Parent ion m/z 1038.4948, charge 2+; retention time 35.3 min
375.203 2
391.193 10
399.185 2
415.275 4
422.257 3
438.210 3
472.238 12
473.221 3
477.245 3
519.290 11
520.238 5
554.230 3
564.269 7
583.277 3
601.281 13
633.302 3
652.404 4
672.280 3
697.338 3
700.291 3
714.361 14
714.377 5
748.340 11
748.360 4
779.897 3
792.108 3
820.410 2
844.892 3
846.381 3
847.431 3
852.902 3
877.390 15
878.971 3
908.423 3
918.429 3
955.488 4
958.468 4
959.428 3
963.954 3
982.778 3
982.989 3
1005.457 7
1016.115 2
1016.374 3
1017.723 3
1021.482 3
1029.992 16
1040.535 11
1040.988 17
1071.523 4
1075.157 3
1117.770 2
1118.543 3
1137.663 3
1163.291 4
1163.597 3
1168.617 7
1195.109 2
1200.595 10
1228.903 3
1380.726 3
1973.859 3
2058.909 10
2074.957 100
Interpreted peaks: y3 +SER at 391.193; y4 +E at 520.238; y6 +DL at 748.340; y7 +E at 877.390; y8 +Q at 1005.457; y9 +L at 1118.543; y14²⁺ at 852.902; b4 at 473.221; b5 +Q at 601.281; b6 +I at 714.361; b9 +S[Formyl]EL at 1071.523; y15-H2O²⁺ at 908.423; b5-H2O at 583.277; b6-NH3 at 697.338; LETQ internal at 472.238
Candidates: {"ELETQIS[Formyl]ELQEDLESER": "85%", "none of these": "15%"}
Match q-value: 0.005 | Protein: Myosin-9 (Myh9, Q8VDD5) | Residues: 1108-1124 | Species: Mus musculus | Residues the ladder does not order: E1-E3, S7-E8, D12-L13, S15-R17

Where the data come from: The origin of the sample is Mus musculus. The sample: material: bone marrow myeloma cells; treatment: immunoprecipitation with anti-YBX1 antibody; extract: YBX1 immunoprecipitate, in-gel trypsin digest. The enzyme used for digestion was trypsin. The peptide ions were fragmented by CID; the mass spectrometer was Q Exactive HF.